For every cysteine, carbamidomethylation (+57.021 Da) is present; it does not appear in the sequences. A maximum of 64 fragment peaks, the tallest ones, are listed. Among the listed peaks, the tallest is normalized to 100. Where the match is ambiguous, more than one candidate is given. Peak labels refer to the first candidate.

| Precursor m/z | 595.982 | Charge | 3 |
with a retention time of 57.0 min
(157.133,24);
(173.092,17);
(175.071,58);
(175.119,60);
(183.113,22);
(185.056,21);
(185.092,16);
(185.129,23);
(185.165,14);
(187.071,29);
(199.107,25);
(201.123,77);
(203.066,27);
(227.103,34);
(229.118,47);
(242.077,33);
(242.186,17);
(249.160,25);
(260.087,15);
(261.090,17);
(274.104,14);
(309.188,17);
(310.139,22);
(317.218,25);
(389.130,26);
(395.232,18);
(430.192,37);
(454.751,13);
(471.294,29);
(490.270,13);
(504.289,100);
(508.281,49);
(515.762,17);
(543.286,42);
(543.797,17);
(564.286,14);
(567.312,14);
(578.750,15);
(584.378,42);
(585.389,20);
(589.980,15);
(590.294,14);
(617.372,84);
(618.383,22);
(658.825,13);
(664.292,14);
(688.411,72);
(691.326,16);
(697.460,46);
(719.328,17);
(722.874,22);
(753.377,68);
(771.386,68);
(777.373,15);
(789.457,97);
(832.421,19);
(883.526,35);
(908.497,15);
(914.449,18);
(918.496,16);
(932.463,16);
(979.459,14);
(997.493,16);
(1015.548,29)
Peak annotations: 157.133 [AL-CO internal]; 173.092 [TA internal]; 175.119 [y1]; 185.129 [AL internal]; 187.071 [DA internal]; 199.107 [PE-CO internal]; 201.123 [a2]; 227.103 [PE internal]; 229.118 [b2]; 242.186 [IK internal]; 309.188 [y5++]; 395.232 [y7++]; 430.192 [KDAD internal]; 504.289 [y4]; 508.281 [y9++]; 567.312 [b5-H2O]; 589.980 [prec-H2O+++]; 617.372 [y5]; 658.825 [y12++]; 688.411 [y6]; 722.874 [y13++]; 753.377 [b7-H2O]; 771.386 [b7]; 789.457 [y7]; 918.496 [y8]; 997.493 [b9]; 1015.548 [y9]
Leading candidate: EVIKDADPETALSNKR
Posterior probability: 99%
Other possibilities: -
Elemental formula: C75H128N22O28 | Monoisotopic mass: 1784.9268 Da | Cleavages seen: 10 of 15 | Protein: Aminomethyl transferase family protein (SPO0635, Q5LVR5) | Position in protein: 617-632

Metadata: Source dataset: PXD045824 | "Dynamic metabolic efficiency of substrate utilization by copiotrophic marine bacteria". The study's record names Alteromonas macleodii and Ruegeria pomeroyi DSS-3. For digestion, trypsin was used. These spectra were measured on Orbitrap Fusion.